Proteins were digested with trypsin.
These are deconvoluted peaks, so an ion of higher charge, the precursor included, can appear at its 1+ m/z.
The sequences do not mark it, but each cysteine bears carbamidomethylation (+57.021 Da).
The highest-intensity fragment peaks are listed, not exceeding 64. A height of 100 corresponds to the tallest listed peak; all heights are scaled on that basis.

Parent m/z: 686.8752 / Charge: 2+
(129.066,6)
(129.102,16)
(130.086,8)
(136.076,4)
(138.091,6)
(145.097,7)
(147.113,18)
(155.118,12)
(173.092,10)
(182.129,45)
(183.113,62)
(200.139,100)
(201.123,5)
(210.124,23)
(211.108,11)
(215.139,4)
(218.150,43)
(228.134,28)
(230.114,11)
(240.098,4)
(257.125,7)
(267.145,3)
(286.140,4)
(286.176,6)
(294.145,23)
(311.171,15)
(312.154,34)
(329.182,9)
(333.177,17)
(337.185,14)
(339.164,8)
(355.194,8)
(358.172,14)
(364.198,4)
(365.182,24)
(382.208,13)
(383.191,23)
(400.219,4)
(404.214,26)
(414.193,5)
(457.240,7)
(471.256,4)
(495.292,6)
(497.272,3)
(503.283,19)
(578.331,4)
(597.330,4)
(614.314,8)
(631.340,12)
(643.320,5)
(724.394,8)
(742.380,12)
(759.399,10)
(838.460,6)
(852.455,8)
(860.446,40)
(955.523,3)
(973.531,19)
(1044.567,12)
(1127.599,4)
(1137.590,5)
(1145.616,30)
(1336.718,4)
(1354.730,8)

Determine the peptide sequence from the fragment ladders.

Precursor at m/z 686.8752 and 2+, hence neutral mass 1371.736 Da.

y ladder, starting at 19.018 for water plus a proton, read from the C-terminus:
y1 147.113: +128.095 = K
y2 218.150: +71.037 = A
y3 333.177: +115.027 = D
y4 404.214: +71.037 = A
y5 503.283: +99.069 = V
y6 631.340: +128.057 = Q
y7 759.399: +128.059 = Q
y8 860.446: +101.047 = T
y9 973.531: +113.085 = L/I
y10 1044.567: +71.036 = A
y11 1145.616: +101.049 = T
Last y -> MH+ (whole peptide): 227.13 = a gap (could be A + R, or L/I + N, or Q + V, in either order)

b ladder from the N-terminus, baseline proton = 1.007:
b2 228.134: +227.127 = a gap (could be A + R, or L/I + N, or Q + V, in either order)
b3 329.182: +101.048 = T
b4 400.219: +71.037 = A

These steps get as far as <227.127>TALTQQVADAK, leaving the gaps open. Leu and Ile weigh the same, so both are written L.

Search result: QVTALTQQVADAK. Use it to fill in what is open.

227.127 Da is QV, whose residues add up to 227.127.
Total: 1371.736 Da calculated, 1371.736 Da from the precursor.

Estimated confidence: high
Peak labels: 200.14 = a2, 218.15 = y2, 860.45 = y8, 312.15 = b3-NH3, 1145.62 = y11, 228.13 = b2, 404.21 = y4, 210.12 = b2-H2O, 383.19 = b4-NH3, 503.28 = y5, 973.53 = y9, 147.11 = y1, 333.18 = y3, 129.10 = y1-H2O, 311.17 = b3-H2O, 358.17 = int(TQQ), 382.21 = b4-H2O, 1044.57 = y10, 631.34 = y6, 742.38 = y7-NH3, 211.11 = b2-NH3, 230.11 = int(TQ), 173.09 = int(TA), 759.40 = y7, 329.18 = b3, 130.09 = y1-NH3, 852.46 = b8-H2O, 614.31 = y6-NH3, 724.39 = b7-H2O, 145.10 = int(TA-CO), 257.13 = int(QQ), 457.24 = int(TQQV), 286.18 = int(TAL), 495.29 = b5-H2O, 1137.59 = b11-H2O, 201.12 = y2-NH3, 215.14 = int(LT), 471.26 = int(LTQQ), 286.14 = int(VAD), 1127.60 = y11-H2O, 597.33 = b6-NH3, 400.22 = b4, 955.52 = y9-H2O